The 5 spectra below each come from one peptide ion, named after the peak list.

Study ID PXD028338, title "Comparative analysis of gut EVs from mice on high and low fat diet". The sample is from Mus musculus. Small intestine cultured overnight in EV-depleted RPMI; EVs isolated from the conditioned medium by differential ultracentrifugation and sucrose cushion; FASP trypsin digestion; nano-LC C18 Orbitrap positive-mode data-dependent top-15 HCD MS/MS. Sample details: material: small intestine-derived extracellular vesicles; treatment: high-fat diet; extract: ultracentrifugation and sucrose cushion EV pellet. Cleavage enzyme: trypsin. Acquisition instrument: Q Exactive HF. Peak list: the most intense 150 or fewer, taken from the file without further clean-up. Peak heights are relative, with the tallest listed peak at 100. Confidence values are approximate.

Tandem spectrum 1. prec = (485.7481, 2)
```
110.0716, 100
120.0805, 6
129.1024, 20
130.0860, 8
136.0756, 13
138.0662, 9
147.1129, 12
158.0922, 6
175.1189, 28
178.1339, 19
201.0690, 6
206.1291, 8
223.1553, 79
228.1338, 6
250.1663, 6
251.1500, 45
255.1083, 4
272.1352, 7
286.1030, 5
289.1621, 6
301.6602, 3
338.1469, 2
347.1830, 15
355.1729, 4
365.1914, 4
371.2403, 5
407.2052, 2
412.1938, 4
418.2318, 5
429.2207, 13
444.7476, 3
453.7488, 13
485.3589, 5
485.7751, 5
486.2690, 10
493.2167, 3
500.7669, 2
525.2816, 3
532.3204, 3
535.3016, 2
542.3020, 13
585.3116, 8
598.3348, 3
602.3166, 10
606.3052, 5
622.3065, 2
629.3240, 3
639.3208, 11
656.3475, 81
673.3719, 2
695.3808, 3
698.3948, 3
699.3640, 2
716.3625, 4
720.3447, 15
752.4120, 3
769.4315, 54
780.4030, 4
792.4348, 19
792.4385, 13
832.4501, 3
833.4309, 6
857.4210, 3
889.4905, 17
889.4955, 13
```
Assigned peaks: 175.1189 y1 +R, 289.1621 y2 +N, 493.2167 y4 +GM(ox), 606.3052 y5 +L, 720.3447 y6 +N, 833.4309 y7 +L, 251.1500 b2 +HL, 365.1914 b3 +N, 535.3016 b5 +LG, 158.0922 y1-NH3, 272.1352 y2-NH3, 429.2207 y4-CH4SO, 542.3020 y5-CH4SO, 656.3475 y6-CH4SO, 769.4315 y7-CH4SO, 347.1830 b3-H2O, 223.1553 a2, 453.7488 prec-CH4SO 2+, 228.1338 LN internal, 110.0716 H immonium
Rank 1: HLNLGM(ox)NR, almost certain
Formula: C39H67N15O12S; Measured neutral mass: 969.482 Da

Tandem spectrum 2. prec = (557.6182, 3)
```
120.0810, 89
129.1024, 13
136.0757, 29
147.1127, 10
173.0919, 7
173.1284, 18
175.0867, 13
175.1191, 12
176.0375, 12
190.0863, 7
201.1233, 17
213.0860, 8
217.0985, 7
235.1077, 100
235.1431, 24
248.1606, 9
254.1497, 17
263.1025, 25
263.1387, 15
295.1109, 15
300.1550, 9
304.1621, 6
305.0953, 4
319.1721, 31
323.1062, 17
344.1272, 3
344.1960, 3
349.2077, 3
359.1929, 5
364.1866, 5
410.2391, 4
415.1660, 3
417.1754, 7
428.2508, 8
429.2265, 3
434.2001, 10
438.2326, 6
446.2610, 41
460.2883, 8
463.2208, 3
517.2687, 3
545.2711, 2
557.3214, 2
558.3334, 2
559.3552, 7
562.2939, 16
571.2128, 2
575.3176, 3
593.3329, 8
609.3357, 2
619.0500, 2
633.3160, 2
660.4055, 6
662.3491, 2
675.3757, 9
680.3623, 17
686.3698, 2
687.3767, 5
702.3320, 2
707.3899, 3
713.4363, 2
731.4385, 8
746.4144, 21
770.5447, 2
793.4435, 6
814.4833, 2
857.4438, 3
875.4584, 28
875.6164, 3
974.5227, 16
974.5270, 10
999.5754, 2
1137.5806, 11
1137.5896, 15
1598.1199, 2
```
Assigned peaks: 175.1191 y1 +R, 319.1721 y3 +SG, 434.2001 y4 +D, 562.2939 y5 +K, 675.3757 y6 +I, 746.4144 y7 +A, 875.4584 y8 +E, 438.2326 y8 2+, 974.5270 y9 +V, 1137.5896 y10 +Y, 263.1025 b2 +DF, 545.2711 y5-NH3, 857.4438 y8-H2O, 429.2265 y8-H2O 2+, 417.1754 b4-H2O, 235.1077 a2, 173.0919 AT internal, 173.1284 TV-CO internal, 201.1233 TV internal, 235.1431 VY-CO internal, 263.1387 VY internal, 300.1550 VEA internal, 364.1866 TVY internal, 428.2508 AIKD internal, 463.2208 YVEA internal, 120.0810 F immonium, 136.0757 Y immonium
Rank 1: DFATVYVEAIKDSGR, almost certain
Formula: C74H115N19O25; Measured neutral mass: 1669.833 Da

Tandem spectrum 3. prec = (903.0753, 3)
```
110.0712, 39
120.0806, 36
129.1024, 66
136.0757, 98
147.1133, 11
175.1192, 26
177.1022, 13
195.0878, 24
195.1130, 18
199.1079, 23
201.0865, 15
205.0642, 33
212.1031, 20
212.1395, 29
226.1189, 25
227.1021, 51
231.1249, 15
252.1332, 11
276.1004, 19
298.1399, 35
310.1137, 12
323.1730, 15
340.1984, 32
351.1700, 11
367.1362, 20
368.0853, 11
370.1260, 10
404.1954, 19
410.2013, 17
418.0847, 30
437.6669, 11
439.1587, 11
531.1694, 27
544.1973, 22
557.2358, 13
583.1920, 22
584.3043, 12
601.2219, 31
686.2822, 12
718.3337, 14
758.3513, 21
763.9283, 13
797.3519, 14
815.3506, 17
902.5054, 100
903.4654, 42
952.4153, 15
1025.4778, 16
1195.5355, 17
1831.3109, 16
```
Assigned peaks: 544.1973 y5, 601.2219 y6 +G, 815.3506 y8 +TL, 952.4153 y9 +H, 1195.5355 y11 +DK, 404.1954 b4, 351.1700 b7 2+ +PEA, 758.3513 b8 +G, 797.3519 y8-H2O, 212.1395 b2-CH4SO, 340.1984 b4-CH4SO, 1025.4778 b11-CH4SO, 226.1189 GAP internal, 276.1004 M(ox)GA internal, 298.1399 APE internal, 310.1137 HGD internal, 367.1362 GHGD internal, 439.1587 HGDE internal, 557.2358 PEAGMA internal, 110.0712 H immonium, 120.0806 F immonium, 136.0757 Y immonium
Rank 1: KM(ox)GAPEAGMAEYLFDKHTLGHGDES, highly likely
Formula: C116H175N31O40S2; Measured neutral mass: 2706.204 Da

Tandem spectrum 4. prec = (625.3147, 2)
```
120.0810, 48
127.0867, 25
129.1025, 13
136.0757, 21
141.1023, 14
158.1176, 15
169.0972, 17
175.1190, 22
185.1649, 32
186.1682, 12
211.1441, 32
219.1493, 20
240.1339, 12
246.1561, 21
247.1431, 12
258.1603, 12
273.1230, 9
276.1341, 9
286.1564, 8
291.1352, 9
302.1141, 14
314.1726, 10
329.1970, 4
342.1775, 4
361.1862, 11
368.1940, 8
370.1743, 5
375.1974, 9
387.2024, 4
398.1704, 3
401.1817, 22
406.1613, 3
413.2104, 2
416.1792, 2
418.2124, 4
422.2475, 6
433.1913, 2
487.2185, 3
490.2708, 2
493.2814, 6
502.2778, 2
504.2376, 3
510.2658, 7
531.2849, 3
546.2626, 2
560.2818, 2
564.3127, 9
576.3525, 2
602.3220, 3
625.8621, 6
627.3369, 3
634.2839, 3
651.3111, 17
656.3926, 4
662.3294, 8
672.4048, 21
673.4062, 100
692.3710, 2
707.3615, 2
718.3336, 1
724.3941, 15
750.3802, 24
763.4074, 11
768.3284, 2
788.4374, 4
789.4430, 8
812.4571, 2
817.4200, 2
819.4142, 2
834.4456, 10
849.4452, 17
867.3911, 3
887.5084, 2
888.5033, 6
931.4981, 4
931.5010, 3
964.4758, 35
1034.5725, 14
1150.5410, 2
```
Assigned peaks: 175.1190 y1 +R, 246.1561 y2 +A, 375.1974 y3 +E, 504.2376 y4 +E, 651.3111 y5 +F, 750.3802 y6 +V, 849.4452 y7 +V, 964.4758 y8 +D, 1150.5410 y9 +W, 286.1564 b2 +VW, 401.1817 b3 +D, 487.2185 y4-NH3, 634.2839 y5-NH3, 258.1603 a2, 314.1726 DVV internal, 406.1613 FEE internal, 120.0810 F immonium
Rank 1: VWDVVFEEAR, almost certain
Formula: C58H84N14O17; Measured neutral mass: 1248.615 Da

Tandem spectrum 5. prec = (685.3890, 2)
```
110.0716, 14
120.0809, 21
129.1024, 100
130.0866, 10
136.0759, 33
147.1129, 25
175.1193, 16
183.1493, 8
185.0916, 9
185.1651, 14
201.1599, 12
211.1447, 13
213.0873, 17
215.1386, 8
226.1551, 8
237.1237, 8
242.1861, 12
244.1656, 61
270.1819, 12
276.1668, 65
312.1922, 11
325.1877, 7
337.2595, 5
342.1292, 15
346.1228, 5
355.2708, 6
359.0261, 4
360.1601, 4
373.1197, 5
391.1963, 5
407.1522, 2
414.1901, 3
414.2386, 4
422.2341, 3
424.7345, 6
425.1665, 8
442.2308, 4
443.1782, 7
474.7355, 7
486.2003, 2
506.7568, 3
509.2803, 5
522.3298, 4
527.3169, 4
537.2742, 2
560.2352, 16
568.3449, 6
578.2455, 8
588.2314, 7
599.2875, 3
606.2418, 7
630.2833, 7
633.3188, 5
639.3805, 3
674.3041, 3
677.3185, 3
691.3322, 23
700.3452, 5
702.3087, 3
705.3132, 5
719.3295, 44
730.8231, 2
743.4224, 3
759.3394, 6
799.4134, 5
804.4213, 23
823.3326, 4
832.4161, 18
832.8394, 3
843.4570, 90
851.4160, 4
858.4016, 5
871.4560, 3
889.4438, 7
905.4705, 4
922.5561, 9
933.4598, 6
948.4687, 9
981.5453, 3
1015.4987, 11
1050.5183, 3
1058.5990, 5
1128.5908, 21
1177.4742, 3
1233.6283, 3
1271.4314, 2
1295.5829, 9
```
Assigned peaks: 175.1193 y1 +R, 276.1668 y2 +T, 391.1963 y3 +D, 633.3188 y5 +LE, 843.4570 y7 +PL, 422.2341 y7 2+, 1015.4987 y9 +GD, 1128.5908 y10 +L, 242.1861 b2 +IK, 355.2708 b3 +L, 527.3169 b5 +GD, 337.2595 b3-H2O, 346.1228 EDT internal
Rank 1: IKLGDPLLEDTR, almost certain
Formula: C60H104N16O20; Measured neutral mass: 1368.763 Da